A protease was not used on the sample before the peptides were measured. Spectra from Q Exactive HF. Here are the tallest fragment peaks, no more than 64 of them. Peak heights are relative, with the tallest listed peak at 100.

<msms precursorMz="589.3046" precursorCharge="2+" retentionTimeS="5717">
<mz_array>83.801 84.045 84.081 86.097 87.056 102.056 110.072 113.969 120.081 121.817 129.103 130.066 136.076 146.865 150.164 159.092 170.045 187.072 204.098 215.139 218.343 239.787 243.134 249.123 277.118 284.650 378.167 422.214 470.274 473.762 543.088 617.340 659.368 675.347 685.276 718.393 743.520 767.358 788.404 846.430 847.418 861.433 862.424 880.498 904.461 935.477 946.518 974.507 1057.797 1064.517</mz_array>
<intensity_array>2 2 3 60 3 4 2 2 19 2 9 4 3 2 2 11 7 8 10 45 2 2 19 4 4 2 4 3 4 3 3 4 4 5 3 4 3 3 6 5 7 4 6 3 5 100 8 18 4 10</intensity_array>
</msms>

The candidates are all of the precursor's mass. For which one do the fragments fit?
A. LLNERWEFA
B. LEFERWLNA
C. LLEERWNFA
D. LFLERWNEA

(B)

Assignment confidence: 0.99
Assignments:
204.098,y2
659.368,y5
788.404,y6
935.477,y7
1064.517,y8
243.134,b2
675.347,b5
861.433,b6
974.507,b7
187.072,y2-NH3
422.214,b6-H2O(2+)
215.139,a2
946.518,a7
249.123,internal-EF-CO
277.118,internal-EF
84.045,E-H2O immonium
86.097,L/I immonium
87.056,N immonium
102.056,E immonium
120.081,F immonium
159.092,W immonium